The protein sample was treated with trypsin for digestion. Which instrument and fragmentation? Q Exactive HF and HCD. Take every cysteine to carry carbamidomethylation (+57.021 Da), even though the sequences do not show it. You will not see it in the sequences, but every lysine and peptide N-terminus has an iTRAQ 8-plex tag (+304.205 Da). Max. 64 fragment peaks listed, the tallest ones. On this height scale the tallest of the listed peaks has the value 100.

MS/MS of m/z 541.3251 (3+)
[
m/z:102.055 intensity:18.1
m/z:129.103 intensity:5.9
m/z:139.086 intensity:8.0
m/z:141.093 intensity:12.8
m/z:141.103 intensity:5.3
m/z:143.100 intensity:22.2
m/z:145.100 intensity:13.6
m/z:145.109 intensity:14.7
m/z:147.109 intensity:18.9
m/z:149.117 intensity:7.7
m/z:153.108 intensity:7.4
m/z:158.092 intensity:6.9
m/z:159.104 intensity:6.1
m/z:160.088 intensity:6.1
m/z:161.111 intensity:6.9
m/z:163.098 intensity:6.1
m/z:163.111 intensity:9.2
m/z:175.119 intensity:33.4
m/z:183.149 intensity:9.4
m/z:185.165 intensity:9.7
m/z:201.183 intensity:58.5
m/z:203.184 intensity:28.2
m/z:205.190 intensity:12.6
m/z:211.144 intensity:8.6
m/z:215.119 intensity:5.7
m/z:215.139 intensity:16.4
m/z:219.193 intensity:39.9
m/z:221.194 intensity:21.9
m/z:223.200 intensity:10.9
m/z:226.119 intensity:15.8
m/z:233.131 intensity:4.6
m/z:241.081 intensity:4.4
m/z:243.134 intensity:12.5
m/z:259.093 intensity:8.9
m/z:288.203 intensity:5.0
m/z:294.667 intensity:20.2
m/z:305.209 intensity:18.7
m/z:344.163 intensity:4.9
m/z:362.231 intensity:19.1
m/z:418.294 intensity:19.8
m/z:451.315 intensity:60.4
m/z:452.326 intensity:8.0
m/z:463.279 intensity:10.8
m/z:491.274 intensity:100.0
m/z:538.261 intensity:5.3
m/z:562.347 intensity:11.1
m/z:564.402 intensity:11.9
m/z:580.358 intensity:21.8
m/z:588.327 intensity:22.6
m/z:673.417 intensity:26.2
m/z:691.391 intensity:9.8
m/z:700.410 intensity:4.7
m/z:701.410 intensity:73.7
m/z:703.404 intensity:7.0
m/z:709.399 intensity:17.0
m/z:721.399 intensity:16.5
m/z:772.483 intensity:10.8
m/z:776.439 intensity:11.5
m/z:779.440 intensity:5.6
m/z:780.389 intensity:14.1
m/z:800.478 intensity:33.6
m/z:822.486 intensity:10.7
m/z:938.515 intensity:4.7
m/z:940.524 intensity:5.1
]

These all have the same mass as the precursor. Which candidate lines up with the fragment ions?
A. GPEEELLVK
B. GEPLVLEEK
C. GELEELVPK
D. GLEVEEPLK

Option B: GEPLVLEEK. Matched ions (b and y): 3 for A, 9 for B, 3 for C and 3 for D.

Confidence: confident, 99%
Assignments: 451.315: y1+; 580.358: y2+; 709.399: y3+; 822.486: y4+; 362.231: b1+; 491.274: b2+; 588.327: b3+; 701.410: b4+; 800.478: b5+; 562.347: y2-H2O+; 691.391: y3-H2O+; 463.279: a2+; 673.417: a4+; 772.483: a5+; 102.055: Imm-E; 305.209: cleaved tag